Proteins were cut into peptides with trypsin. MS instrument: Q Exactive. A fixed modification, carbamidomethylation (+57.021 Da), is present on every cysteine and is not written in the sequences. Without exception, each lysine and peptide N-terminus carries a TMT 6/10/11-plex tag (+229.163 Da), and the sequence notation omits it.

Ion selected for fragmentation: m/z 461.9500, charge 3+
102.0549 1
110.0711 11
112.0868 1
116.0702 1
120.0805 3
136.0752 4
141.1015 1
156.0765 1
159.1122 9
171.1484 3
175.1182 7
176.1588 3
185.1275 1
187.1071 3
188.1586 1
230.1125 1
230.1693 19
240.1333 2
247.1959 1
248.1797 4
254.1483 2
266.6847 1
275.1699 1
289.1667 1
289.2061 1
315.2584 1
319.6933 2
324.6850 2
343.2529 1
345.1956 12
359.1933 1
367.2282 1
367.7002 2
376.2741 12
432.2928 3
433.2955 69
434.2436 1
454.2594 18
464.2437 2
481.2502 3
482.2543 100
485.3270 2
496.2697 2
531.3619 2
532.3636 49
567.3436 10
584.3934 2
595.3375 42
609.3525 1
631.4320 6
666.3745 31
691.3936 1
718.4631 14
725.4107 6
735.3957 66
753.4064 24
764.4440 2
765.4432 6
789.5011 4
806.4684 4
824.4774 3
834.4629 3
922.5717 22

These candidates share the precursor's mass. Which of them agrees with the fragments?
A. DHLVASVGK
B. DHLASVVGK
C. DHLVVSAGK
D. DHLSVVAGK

(B)

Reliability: firm
Peak identities: b2 = 482.2543, y2 = 433.2955, b5-H2O = 735.3957, y3 = 532.3636, b3 = 595.3375, b4 = 666.3745, b5 = 753.4064, tag ion = 230.1693, a2 = 454.2594, y5 = 718.4631, b1 = 345.1956, y1 = 376.2741, H immonium = 110.0711, a3 = 567.3436, SV-CO internal = 159.1122, y4 = 631.4320, a5 = 725.4107, y6 = 789.5011, SV internal = 187.1071, b6-H2O = 834.4629, b2-H2O = 464.2437, b4-H2O(2+) = 324.6850, LA internal = 185.1275, b3-H2O(2+) = 289.1667, y3(2+) = 266.6847